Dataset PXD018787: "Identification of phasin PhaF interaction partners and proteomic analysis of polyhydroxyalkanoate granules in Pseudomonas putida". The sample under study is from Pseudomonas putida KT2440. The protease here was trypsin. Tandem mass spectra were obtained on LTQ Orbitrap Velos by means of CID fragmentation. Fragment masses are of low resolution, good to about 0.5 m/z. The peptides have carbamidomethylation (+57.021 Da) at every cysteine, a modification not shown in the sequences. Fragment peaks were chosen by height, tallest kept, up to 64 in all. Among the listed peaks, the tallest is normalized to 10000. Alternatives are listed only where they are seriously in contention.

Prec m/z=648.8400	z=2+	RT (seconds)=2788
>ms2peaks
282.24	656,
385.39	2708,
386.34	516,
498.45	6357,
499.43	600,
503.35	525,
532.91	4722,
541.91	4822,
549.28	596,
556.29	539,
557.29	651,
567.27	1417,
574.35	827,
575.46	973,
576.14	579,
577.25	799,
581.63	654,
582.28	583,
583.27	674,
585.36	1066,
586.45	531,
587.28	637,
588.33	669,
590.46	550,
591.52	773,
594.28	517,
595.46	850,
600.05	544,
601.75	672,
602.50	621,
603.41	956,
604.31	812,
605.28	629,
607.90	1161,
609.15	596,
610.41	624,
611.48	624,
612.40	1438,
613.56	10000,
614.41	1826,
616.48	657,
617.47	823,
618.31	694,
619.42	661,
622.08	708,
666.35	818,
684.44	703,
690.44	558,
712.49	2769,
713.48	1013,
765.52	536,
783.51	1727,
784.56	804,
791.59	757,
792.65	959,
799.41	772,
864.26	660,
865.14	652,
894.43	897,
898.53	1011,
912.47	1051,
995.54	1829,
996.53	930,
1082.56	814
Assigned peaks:
| m/z | ion |
|---|---|
| 613.56 | y5+ |
| 498.45 | y4+ |
| 541.91 | y10++ |
| 532.91 | y10-H2O++ |
| 712.49 | y6+ |
| 385.39 | y3+ |
| 995.54 | y9+ |
| 614.41 | y5+ isotope |
| 783.51 | y7+ |
| 567.27 | b6-H2O+ |
| 585.36 | b6+ |
| 912.47 | b9+ |
| 713.48 | y6+ isotope |
| 898.53 | y8+ |
| 996.53 | y9+ isotope |
| 894.43 | b9-H2O+ |
| 595.46 | y5-H2O+ |
| 666.35 | b7-H2O+ |
| 1082.56 | y10+ |
| 784.56 | y7+ isotope |
| 799.41 | b8+ |
| 684.44 | b7+ |
| 557.29 | a6+ |
| 499.43 | y4+ isotope |
| 765.52 | y7-H2O+ |
| 586.45 | b6+ isotope |
| 386.34 | y3+ isotope |
Candidates, best first:
1) VDSPDAVDLPIR, 99%
PTMs: none; Precursor error: -5.2 ppm; From protein: DUF748 domain-containing protein (PP_4704, Q88DW4); Observed mass: 1295.665 Da; Residues whose order the peaks leave open: V1-D2, P10-R12